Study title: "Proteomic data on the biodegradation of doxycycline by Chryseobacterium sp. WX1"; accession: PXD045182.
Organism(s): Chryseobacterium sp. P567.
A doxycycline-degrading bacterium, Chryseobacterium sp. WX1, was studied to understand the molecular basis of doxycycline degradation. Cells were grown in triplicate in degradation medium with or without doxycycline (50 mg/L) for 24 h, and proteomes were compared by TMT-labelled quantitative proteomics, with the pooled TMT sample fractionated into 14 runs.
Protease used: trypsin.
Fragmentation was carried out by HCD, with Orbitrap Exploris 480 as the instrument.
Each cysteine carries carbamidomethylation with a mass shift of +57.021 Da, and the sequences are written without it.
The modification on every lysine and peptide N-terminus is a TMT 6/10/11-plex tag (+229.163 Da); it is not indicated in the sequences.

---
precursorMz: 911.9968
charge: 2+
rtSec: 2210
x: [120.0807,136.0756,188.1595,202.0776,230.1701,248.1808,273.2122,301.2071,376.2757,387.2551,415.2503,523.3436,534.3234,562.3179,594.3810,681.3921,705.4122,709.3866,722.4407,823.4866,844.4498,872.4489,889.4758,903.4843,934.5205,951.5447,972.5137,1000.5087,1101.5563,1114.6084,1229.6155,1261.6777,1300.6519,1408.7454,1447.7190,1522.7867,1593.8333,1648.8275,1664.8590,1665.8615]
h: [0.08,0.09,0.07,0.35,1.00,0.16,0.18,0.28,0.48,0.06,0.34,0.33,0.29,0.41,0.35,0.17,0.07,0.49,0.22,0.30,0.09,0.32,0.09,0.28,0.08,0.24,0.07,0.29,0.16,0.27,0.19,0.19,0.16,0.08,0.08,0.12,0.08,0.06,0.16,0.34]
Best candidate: ANFFYQTQAFK
Conf.: 0.99
Calculated mass: 1821.9820 Da
Precursor mass error: -1.6 ppm
Intensity explained: 85%
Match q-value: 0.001
Protein: Porin (EU348_17220, A0A411DR30)
Position in protein: 538-548
Observed mass: 1821.979 Da
Ion assignments: 376.2757 = y1 | 523.3436 = y2 | 594.3810 = y3 | 722.4407 = y4 | 823.4866 = y5 | 951.5447 = y6 | 1114.6084 = y7 | 1261.6777 = y8 | 1408.7454 = y9 | 1522.7867 = y10 | 301.2071 = b1 | 415.2503 = b2 | 562.3179 = b3 | 709.3866 = b4 | 872.4489 = b5 | 1000.5087 = b6 | 1101.5563 = b7 | 1229.6155 = b8 | 1300.6519 = b9 | 1447.7190 = b10 | 705.4122 = y4-17 | 934.5205 = y6-17 | 273.2122 = a1 | 387.2551 = a2 | 534.3234 = a3 | 681.3921 = a4 | 844.4498 = a5 | 972.5137 = a6 | 903.4843 = prec-17^2+ | 120.0807 = imm(F) | 136.0756 = imm(Y) | 230.1701 = tag ion